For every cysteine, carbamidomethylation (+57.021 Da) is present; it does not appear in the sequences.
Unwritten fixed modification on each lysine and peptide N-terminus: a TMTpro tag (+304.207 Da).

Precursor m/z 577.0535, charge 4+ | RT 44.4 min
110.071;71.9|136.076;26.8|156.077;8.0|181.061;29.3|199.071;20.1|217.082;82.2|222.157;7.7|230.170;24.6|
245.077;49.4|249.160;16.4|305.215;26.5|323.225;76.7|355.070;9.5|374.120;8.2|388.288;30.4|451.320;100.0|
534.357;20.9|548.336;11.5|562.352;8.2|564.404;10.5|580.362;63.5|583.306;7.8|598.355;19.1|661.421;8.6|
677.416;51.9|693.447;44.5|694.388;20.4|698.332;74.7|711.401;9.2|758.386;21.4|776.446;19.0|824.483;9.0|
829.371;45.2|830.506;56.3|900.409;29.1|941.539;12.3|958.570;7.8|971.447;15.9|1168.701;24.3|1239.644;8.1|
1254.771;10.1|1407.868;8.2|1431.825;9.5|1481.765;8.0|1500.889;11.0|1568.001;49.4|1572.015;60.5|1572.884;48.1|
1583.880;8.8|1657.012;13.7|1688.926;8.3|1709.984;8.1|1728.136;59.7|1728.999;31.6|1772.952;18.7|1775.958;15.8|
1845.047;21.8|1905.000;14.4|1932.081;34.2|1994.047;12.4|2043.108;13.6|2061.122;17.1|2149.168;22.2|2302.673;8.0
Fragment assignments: 451.320 y_1 +K, 580.362 y_2 +E, 693.447 y_3 +L, 830.506 y_4 +H, 958.570 y_5 +Q, 1168.701 y_7 +PL, 562.352 y_2-H2O, 941.539 y_5-NH3, 110.071 imm H, 305.215 tag ion
Interpretation: DEESGGGSNPLQHLEK
Assignment confidence: fairly high, 90%
Other candidates: none in contention
Chemical formula: C85[13C]14H159N23[15N]4O35
Calculated mass: 2304.1843 Da
Intensity explained: 24%
Cleavages seen: 6 of 15
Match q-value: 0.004
Protein's organism: Rattus norvegicus
Precursor neutral mass: 2304.185 Da

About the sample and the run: Sample species: Rattus norvegicus. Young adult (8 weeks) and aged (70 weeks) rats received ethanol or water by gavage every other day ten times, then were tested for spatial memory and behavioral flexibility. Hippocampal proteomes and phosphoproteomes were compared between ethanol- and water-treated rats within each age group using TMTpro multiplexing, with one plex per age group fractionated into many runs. Digestion was done with trypsin. Mass spectrometer used: Q Exactive HF.